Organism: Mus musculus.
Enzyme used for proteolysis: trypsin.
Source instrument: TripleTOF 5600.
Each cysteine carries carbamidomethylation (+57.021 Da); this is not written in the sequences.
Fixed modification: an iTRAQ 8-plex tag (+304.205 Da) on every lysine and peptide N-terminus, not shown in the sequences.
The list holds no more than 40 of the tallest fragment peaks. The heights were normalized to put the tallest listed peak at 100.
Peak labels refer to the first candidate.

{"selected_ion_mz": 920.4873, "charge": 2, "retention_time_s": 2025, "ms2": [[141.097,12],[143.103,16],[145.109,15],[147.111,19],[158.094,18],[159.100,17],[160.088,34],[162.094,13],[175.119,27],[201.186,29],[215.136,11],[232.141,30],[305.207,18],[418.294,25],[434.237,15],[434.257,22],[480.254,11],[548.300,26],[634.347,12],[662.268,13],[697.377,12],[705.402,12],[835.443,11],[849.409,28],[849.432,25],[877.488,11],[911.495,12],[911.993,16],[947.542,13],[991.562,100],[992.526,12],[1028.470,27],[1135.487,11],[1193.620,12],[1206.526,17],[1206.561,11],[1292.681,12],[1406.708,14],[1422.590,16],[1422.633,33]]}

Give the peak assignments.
[(175.119, "y1"), (232.141, "y2"), (480.254, "y4"), (991.562, "y9"), (1193.620, "y11"), (1292.681, "y12"), (1406.708, "y13"), (434.257, "b1"), (548.300, "b2"), (849.432, "b5"), (158.094, "y1-NH3"), (877.488, "y8-NH3"), (911.495, "prec-H2O++"), (911.993, "prec-NH3++")]

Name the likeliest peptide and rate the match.
1) ENVSDPSLTITFGR (very strong, 99%)